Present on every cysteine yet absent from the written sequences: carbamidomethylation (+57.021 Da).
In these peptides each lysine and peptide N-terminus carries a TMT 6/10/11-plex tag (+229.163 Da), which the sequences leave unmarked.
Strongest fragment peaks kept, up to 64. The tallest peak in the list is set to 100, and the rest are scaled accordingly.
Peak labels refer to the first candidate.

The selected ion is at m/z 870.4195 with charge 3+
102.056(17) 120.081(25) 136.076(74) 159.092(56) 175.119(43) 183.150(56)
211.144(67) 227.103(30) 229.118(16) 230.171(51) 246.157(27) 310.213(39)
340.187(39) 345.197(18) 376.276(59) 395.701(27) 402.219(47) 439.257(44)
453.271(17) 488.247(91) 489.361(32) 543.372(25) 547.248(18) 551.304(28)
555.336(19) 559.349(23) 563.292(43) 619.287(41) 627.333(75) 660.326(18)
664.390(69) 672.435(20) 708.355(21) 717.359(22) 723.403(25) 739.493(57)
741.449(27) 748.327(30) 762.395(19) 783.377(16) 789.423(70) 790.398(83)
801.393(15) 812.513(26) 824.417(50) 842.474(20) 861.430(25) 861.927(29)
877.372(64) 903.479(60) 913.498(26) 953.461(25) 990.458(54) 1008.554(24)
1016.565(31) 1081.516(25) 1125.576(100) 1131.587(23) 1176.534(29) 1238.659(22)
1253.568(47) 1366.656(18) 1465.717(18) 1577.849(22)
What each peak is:
m/z 175.119: y1+
m/z 488.247: y4+
m/z 619.287: y5+
m/z 748.327: y6+
m/z 877.372: y7+
m/z 990.458: y8+
m/z 1176.534: y9+
m/z 402.219: b2+
m/z 627.333: b4+
m/z 790.398: b5+
m/z 903.479: b6+
m/z 1016.565: b7+
m/z 1131.587: b8+
m/z 762.395: a5+
m/z 102.056: imm(E)
m/z 136.076: imm(Y)
m/z 159.092: imm(W)
m/z 230.171: intact tag
Sequence: GDPQYLLDSNTWIEEMPSER 99%
Modifications: only the fixed ones | Formula: C111[13C]4H174N27[15N]O39S | Theoretical neutral mass: 2608.2318 Da | Precursor error: +1.9 ppm | Explained intensity: 37% | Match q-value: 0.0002 | Observed mass: 2608.237 Da | Order taken from the database: G1-D2, P3-Q4, S9-T11, P17-E19

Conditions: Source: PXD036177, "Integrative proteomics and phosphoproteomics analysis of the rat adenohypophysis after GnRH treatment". Source organism: Rattus norvegicus. Conditions of this sample: material: adenohypophysis; multiplexed conditions: negative control and GnRH (gonadorelin) treated. The protease used was trypsin. How were the spectra acquired? On Q Exactive HF, using HCD.